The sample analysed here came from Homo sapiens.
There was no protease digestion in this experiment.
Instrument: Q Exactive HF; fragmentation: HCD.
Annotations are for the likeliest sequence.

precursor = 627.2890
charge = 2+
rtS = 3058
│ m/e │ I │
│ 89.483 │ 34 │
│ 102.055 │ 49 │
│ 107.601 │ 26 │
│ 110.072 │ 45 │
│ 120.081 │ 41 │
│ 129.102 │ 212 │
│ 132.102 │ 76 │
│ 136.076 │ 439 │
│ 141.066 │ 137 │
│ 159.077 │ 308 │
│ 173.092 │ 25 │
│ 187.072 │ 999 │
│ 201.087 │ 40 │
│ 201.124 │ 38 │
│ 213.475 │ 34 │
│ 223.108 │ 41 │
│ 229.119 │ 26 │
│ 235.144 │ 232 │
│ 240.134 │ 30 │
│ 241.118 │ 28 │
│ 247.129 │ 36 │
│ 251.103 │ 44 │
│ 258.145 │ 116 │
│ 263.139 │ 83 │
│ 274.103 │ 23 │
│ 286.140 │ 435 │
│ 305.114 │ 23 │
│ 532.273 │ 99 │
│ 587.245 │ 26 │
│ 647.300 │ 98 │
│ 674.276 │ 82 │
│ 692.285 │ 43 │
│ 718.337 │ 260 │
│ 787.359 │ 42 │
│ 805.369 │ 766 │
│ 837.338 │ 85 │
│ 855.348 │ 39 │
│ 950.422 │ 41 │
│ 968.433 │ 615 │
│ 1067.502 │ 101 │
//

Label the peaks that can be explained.
132.102 y1 +L, 247.129 y2 +D, 532.273 y4 +RE, 647.300 y5 +D, 718.337 y6 +A, 805.369 y7 +S, 968.433 y8 +Y, 1067.502 y9 +V, 187.072 b2 +GE, 286.140 b3 +V, 229.119 y2-H2O, 787.359 y7-H2O, 950.422 y8-H2O, 159.077 a2, 258.145 a3, 223.108 internal YS-CO, 235.144 internal VY-CO, 251.103 internal YS, 263.139 internal VY, 274.103 internal SAD, 102.055 immonium E, 136.076 immonium Y

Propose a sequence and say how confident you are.
1. GEVYSADREDL, 99%

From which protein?
Pre-mRNA-processing-splicing factor 8 (PRPF8, Q6P2Q9), residues 2323 to 2333.

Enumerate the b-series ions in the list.
b2 and b3.

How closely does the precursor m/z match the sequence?
m/z (calc) = 627.2859; error = +5.0 ppm.